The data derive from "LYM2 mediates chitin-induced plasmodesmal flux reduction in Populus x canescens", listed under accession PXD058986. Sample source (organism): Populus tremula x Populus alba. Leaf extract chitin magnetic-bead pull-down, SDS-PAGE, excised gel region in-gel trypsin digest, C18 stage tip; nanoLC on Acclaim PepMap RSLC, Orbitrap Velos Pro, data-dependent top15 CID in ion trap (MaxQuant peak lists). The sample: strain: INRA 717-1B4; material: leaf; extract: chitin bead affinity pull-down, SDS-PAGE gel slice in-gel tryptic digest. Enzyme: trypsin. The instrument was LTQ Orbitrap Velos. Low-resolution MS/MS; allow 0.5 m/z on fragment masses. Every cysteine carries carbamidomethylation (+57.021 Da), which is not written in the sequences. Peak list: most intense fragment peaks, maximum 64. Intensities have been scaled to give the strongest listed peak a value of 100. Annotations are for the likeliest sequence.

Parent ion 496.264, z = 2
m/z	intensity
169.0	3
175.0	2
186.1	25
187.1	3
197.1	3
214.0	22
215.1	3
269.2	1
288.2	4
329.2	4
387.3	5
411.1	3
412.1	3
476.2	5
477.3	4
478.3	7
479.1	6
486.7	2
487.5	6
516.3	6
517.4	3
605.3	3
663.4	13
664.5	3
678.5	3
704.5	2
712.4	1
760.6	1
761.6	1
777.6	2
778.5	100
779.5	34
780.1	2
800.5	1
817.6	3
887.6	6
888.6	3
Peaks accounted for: {"175.0": "y1 +R", "288.2": "y2 +L", "387.3": "y3 +V", "516.3": "y4 +E", "663.4": "y5 +F", "778.5": "y6 +D", "214.0": "b2 +NV", "329.2": "b3 +D", "476.2": "b4 +F", "605.3": "b5 +E", "704.5": "b6 +V", "817.6": "b7 +L", "197.1": "b2-17", "800.5": "b7-17", "186.1": "a2", "517.4": "y4 13C", "664.5": "y5 13C", "779.5": "y6 13C"}
First choice: NVDFEVLR
Confidence: firm
Other candidates: n/a
Modified residues: none | Formula: C44H70N12O14 | Bond coverage: 6 of 7 | Stretches of unproven order: N1-V2